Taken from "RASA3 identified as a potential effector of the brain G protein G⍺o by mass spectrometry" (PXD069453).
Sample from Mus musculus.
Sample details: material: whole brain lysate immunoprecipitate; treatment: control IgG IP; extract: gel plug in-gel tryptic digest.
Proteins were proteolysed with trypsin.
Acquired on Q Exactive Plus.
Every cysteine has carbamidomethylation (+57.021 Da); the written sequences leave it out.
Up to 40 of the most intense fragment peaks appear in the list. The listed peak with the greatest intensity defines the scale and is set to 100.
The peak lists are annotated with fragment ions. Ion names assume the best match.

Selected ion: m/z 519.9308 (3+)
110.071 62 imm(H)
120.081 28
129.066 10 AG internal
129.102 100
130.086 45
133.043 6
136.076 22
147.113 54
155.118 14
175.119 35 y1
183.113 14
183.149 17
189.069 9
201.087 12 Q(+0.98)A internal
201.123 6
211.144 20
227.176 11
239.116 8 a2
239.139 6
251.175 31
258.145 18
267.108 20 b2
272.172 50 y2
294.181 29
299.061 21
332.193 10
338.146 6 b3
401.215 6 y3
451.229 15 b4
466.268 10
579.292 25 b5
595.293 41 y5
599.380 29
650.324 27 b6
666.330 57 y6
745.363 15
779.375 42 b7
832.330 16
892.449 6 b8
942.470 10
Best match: HQ(+0.98)ALQAEIAGHEPR
Match probability: 98%
Modifications: deamidation on Q2
Bond coverage: 11 of 13
Protein: Spectrin alpha chain, non-erythrocytic 1 (Sptan1, P16546)
Protein positions: 826-839
Precursor neutral mass: 1556.771 Da